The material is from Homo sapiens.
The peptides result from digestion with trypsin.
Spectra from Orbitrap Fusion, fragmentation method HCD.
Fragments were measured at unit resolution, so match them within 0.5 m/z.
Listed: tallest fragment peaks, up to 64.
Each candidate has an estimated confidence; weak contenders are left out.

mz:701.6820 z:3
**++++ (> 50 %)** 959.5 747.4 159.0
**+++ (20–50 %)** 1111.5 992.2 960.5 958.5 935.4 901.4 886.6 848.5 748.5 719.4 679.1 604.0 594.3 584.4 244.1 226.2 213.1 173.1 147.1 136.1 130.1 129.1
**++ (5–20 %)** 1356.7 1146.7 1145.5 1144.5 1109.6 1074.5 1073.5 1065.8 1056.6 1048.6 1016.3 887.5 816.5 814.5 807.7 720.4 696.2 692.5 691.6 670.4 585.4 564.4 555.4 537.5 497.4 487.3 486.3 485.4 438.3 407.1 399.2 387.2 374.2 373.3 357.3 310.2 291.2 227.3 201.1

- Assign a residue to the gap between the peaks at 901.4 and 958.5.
  A residue mass of 57.0, that of glycine (G), matches the observed gap of 57.1.

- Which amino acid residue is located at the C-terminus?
  Lysine, symbol K.

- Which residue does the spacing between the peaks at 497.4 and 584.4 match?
  A residue mass of 87.0, that of serine (S), matches the observed gap of 87.0.

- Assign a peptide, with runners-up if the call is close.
  #1 RLGLGSYPDWGSNYYQVK (confidence 0.99)

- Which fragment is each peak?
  {"a1 or y1-H2O": 129.1, "Y immonium": 136.1, "y1": 147.1, "W immonium": 159.0, "b3-NH3": 310.2, "y3-NH3": 357.3, "y3": 374.2, "b5": 497.4, "b6": 584.4, "y11++": 679.1, "a7": 719.4, "b7": 747.4, "b7 iso1": 748.5, "y6": 814.5, "y7": 901.4, "y8": 958.5, "b9": 959.5, "b9 iso1": 960.5, "y9": 1144.5, "b10": 1145.5, "b10 iso1": 1146.7, "y11": 1356.7}

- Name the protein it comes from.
  FAD synthase (FLAD1, Q8NFF5), residues 307 to 324.

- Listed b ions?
  b5, b6, b7, b9 and b10.